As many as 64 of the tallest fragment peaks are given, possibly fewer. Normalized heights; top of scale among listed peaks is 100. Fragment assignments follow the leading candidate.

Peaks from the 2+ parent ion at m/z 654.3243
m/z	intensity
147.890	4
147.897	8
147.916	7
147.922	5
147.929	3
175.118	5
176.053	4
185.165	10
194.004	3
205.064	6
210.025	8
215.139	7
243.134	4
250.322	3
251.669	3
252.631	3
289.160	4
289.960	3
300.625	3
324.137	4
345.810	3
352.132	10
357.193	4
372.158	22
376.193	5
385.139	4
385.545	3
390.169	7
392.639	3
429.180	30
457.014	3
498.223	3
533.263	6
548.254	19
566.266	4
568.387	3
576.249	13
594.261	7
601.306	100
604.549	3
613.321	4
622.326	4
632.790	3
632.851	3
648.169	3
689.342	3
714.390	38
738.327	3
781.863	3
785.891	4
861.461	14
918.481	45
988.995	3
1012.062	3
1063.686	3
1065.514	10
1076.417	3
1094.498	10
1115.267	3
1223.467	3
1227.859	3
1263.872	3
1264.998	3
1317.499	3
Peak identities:
175.118: y1
205.064: int(M[+15.9949]G)
215.139: a2
243.134: b2
289.160: y2
352.132: int(M[+15.9949]GF)
372.158: b3-H2O
376.193: y3
390.169: b3
429.180: b4-H2O
533.263: y9 2+
566.266: a5
576.249: b5-H2O
594.261: b5
601.306: y5
622.326: precursor-CH4SO 2+
689.342: b6-H2O
714.390: y6
861.461: y7
918.481: y8
1065.514: y9
Peptide call: ELM[+15.9949]GFLPQSNR (0.99)
Modified residues: oxidation on M3 | Chemical formula: C56H90N16O18S | Protein's organism: Dehalococcoides mccartyi | Observed mass: 1306.634 Da

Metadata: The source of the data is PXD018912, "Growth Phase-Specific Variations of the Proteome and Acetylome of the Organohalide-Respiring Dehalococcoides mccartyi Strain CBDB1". The sample originates from Dehalococcoides mccartyi CBDB1. Experimental condition: strain: CBDB1; material: cells; medium: carbonate-buffered synthetic medium with acetate, hydrogen and 1,2,3-trichlorobenzene. The digesting enzyme was trypsin.